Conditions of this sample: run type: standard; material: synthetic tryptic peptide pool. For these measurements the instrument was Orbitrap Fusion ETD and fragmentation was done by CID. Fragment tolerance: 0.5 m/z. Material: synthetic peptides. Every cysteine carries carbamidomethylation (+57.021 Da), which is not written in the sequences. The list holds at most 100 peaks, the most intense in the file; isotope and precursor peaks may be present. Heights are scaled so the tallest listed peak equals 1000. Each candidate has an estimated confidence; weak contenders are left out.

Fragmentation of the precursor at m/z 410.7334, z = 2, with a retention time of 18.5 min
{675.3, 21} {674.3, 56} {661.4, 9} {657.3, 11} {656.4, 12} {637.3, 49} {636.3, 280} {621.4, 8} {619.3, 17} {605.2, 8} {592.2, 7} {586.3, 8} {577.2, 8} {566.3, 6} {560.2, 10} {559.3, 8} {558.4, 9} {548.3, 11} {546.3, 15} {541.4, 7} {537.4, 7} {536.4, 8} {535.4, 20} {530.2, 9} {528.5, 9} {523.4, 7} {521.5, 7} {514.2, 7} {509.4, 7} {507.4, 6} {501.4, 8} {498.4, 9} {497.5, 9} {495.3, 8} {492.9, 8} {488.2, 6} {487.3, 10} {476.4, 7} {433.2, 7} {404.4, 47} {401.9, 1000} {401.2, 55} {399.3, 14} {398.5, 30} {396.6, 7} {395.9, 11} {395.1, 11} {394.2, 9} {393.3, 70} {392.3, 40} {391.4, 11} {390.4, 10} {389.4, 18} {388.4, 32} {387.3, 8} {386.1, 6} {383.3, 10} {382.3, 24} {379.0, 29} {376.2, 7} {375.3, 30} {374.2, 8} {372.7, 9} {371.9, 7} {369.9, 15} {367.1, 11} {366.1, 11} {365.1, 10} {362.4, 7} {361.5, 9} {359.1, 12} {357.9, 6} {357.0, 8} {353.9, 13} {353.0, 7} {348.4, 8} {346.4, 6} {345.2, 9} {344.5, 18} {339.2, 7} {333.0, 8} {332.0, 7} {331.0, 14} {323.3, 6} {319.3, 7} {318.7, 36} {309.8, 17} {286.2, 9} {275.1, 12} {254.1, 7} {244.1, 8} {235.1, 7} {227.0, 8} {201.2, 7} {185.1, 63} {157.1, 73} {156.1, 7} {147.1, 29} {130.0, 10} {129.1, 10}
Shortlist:
- ALTM(ox)LQK | confident, 99%
Mods: oxidation on M4 | Calculated mass: 819.4524 Da | Precursor error: -0.2 ppm | Matched intensity: 61% | Precursor neutral mass: 819.452 Da
What each peak is: 401.9: prec-H2O++, 636.3: y5, 157.1: a2, 185.1: b2, 674.3: b6, 637.3: y5 13C, 318.7: y5++, 388.4: y3, 375.3: y6++, 147.1: y1, 675.3: b6 13C